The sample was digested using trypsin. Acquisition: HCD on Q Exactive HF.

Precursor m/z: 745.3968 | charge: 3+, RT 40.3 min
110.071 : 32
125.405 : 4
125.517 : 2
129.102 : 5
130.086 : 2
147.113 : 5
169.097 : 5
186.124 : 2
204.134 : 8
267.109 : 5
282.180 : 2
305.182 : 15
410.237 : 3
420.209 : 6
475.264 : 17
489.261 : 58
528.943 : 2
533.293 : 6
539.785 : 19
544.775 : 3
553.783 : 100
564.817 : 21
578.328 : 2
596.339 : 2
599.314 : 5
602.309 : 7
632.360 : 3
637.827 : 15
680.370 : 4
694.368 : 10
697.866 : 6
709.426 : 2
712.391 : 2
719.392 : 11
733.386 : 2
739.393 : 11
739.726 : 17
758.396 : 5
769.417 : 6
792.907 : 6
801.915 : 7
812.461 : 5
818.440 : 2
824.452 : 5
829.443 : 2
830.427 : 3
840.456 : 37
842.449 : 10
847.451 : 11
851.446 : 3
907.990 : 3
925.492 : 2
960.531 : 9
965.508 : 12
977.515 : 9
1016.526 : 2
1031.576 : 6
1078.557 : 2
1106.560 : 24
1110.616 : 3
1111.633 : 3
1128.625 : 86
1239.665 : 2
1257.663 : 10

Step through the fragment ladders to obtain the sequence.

The precursor's neutral mass is 2233.169 Da, given m/z 745.3968 and charge 3+.

y series from the C-terminal end, starting value H2O + H+ (19.018):
y1 147.113: +128.095 = K
y2 204.134: +57.021 = G
y3 305.182: +101.048 = T
y4 420.209: +115.027 = D
y5 533.293: +113.084 = L/I
y6 632.360: +99.067 = V
y7 719.392: +87.032 = S
y8 847.451: +128.059 = Q
y9 960.531: +113.080 = L/I
y10 1031.576: +71.045 = A
y11 1128.625: +97.049 = P
y12 1257.663: +129.038 = E
MH+ minus the last y ion: 976.51 = a gap (residues unknown)

The b series goes from the N-terminus, and its starting value is a proton (1.007):
b? 599.314: +598.307 = a gap (residues unknown)
b? 712.391: +113.077 = L/I
b? 769.417: +57.026 = G
b? 840.456: +71.039 = A
b? 977.515: +137.059 = H
b? 1106.560: +129.045 = E

Result: [gap 598.307]LGAHEPALQSVLDTGK, incomplete where a mass is shown. Any L could be I.

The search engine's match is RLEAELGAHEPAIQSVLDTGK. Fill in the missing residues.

RLEAE accounts for the 598.307 gap (calc. 598.307).
Its calculated mass is 2233.170 Da, and the precursor gives 2233.169.

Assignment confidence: 0.99
Fragment assignments: 110.071: Imm-H, 129.102: y1-H2O, 130.086: y1-NH3, 147.113: y1, 169.097: internal-PA, 186.124: y2-H2O, 204.134: y2, 267.109: internal-HE, 282.180: internal-PAI, 305.182: y3, 410.237: internal-PAIQ, 420.209: y4, 489.261: b9^2, 533.293: y5, 544.775: b10-H2O^2, 553.783: b10^2, 564.817: y11^2, 596.339: internal-PAIQSV, 599.314: b5, 602.309: b11^2, 632.360: y6, 637.827: b12^2, 694.368: b13^2, 697.866: y13^2, 712.391: b6, 719.392: y7, 733.386: y14^2, 739.393: precursor-H2O^3, 739.726: precursor-NH3^3, 758.396: b14^2, 769.417: b7, 792.907: b15-H2O^2, 801.915: b15^2, 812.461: a8, 818.440: y16^2, 829.443: y8-H2O, 830.427: y8-NH3, 840.456: b8, 842.449: b16-H2O^2, 847.451: y8, 851.446: b16^2, 907.990: b17^2, 960.531: y9, 965.508: b18^2, 977.515: b9, 1031.576: y10, 1078.557: a10, 1106.560: b10, 1110.616: y11-H2O, 1128.625: y11, 1239.665: y12-H2O, 1257.663: y12